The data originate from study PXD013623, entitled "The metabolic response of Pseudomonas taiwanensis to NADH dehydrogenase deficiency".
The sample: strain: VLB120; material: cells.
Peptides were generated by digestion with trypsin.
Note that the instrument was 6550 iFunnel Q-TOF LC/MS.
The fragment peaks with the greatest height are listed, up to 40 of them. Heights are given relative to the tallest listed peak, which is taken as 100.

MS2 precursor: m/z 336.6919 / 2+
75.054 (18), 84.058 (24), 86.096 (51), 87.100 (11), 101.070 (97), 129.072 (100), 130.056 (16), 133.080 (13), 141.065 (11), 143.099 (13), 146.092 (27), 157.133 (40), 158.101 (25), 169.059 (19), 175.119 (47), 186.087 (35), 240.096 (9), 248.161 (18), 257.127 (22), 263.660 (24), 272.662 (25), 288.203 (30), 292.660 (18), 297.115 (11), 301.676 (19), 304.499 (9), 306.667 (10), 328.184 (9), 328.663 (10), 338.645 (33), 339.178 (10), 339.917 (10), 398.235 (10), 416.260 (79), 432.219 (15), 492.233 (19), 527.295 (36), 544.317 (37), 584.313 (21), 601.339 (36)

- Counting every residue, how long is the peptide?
  Length: 7 residues.

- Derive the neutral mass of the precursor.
  671.369 Da; that is (m/z − 1.00728) times 2.

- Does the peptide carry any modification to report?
  None to report.

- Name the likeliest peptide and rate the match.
  1) AGQAIGR | 90%

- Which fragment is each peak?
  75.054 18 n/a
84.058 24 n/a
86.096 51 immonium L/I
87.100 11 immonium L/I isotope
101.070 97 a_2
129.072 100 n/a
130.056 16 n/a
133.080 13 n/a
141.065 11 n/a
143.099 13 n/a
146.092 27 n/a
157.133 40 n/a
158.101 25 n/a
169.059 19 n/a
175.119 47 y_1
186.087 35 int GQ
240.096 9 b_3-NH3
248.161 18 n/a
257.127 22 b_3
263.660 24 n/a
272.662 25 y_5++
288.203 30 n/a
292.660 18 y_6-NH3++
297.115 11 n/a
301.676 19 n/a
304.499 9 n/a
306.667 10 n/a
328.184 9 prec-NH3++
328.663 10 n/a
338.645 33 n/a
339.178 10 n/a
339.917 10 n/a
398.235 10 n/a
416.260 79 y_4
432.219 15 n/a
492.233 19 n/a
527.295 36 y_5-NH3
544.317 37 y_5
584.313 21 y_6-NH3
601.339 36 y_6

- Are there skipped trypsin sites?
  No missed cleavages.

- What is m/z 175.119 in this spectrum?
  Ion y_1 is the peak at m/z 175.119: the last residue (R), charge 1+.

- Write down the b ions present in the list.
  b3.